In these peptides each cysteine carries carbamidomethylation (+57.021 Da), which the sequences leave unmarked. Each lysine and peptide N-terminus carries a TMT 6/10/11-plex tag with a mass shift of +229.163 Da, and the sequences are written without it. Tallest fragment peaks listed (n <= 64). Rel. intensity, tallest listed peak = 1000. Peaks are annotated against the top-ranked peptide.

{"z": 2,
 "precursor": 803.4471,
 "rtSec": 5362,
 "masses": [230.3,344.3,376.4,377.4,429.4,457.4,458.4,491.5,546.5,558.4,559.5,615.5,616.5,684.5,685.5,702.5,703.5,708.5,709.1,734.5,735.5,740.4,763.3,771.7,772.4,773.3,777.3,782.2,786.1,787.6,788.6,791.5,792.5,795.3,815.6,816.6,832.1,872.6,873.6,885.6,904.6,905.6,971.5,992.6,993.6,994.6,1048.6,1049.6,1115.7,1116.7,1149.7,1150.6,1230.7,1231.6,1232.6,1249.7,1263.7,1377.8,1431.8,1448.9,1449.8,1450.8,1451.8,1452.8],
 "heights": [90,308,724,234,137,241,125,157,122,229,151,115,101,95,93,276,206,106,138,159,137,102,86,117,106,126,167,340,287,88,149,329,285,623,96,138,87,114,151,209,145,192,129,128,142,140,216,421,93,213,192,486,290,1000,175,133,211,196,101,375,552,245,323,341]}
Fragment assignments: y1+ +K = 376.4 | y2+ +D = 491.5 | y5+ +GGE = 734.5 | y6+ +G = 791.5 | y7+ +L = 904.6 | y9+ +GS = 1048.6 | y10+ +T = 1149.7 | b1+ +N = 344.3 | b2+ +L = 457.4 | b3+ +T = 558.4 | b4+ +G = 615.5 | b5+ +S = 702.5 | b6+ +L = 815.6 | b7+ +G = 872.6 | b10+ +GGE = 1115.7 | b11+ +D = 1230.7 | b5-H2O+ = 684.5 | a2+ = 429.4 | a6+ = 787.6 | y1+ isotope = 377.4
Top candidate: NLTGSLGGGEDK
Chance of being right: 99%
PTMs: only the fixed ones
Formula: C62[13C]8H118N16[15N]2O24
Calculated monoisotopic mass: 1604.8775 Da
Explained intensity: 30%
Bond coverage: 9 of 11
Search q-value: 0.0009
Protein: Complexin-3 (Cplx3, Q8R1B5)
Taxon: Mus musculus
Observed mass: 1604.880 Da
Order taken from the database: G8-E10

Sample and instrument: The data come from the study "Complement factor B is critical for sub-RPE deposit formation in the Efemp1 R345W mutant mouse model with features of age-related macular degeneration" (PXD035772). The sample originates from Mus musculus. The digest was prepared with trypsin. The spectra come from Orbitrap Fusion Lumos, and fragmentation was by CID. MS2 resolution: low (0.5 m/z tolerance).